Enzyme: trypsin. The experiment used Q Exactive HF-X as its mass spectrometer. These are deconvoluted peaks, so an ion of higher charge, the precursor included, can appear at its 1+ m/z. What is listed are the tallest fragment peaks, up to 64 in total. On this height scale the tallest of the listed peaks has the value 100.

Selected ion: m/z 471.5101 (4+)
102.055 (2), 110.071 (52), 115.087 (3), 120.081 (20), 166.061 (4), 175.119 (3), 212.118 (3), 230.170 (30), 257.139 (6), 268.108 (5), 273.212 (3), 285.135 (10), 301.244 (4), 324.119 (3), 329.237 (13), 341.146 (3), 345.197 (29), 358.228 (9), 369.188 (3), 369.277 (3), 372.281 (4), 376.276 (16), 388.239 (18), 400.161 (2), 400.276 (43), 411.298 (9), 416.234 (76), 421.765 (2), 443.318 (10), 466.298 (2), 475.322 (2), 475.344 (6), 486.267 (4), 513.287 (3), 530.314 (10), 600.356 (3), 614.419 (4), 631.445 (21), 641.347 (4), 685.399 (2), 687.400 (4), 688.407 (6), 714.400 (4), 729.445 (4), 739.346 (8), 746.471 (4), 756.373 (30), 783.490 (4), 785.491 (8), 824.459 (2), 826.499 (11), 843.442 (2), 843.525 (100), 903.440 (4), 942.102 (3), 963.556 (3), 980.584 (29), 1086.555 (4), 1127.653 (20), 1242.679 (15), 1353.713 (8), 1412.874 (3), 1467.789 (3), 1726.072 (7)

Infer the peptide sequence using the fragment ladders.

Charge 4+ and m/z 471.5101 put the neutral mass of the precursor at 1882.011 Da.

y-ion series, C-terminus onward, starting at 19.018 (water plus a proton):
y1 376.276: +357.258 = K(+229.16)
y2 475.344: +99.068 = V
y3 631.445: +156.101 = R
y4 746.471: +115.026 = D
y5 843.525: +97.054 = P
y6 980.584: +137.059 = H
y7 1127.653: +147.069 = F
y8 1242.679: +115.026 = D
y10 1467.789: +225.110 = a gap consistent with P + Q
Mass difference, last y ion to MH+: 415.23 = a gap consistent with W, or A + D, or E + G, after taking off the terminal +229.16

Reading the b ions from the N-terminus, with a proton (1.007) as the start:
b1 345.197: +344.190 = D with the terminal +229.16
b2 416.234: +71.037 = A
b3 513.287: +97.053 = P
b4 641.347: +128.060 = Q
b5 756.373: +115.026 = D
b6 903.440: +147.067 = F

The peptide that matches is [TMT6plex]-DAPQDFHPDRVK[TMT6plex], with a calculated mass of 1882.010 Da.

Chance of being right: 99%
Assignments:
mz,ion
110.071,Imm-H
120.081,Imm-F
230.170,intact tag
257.139,FH-28 internal
285.135,FH internal
341.146,PQD internal
345.197,b1
369.188,PDR internal
376.276,y1
388.239,a2
400.161,DFH internal
416.234,b2
475.344,y2
513.287,b3
614.419,y3-17
631.445,y3
641.347,b4
729.445,y4-17
739.346,b5-17
746.471,y4
756.373,b5
826.499,y5-17
843.525,y5
903.440,b6
963.556,y6-17
980.584,y6
1127.653,y7
1242.679,y8
1353.713,y9-17
1467.789,y10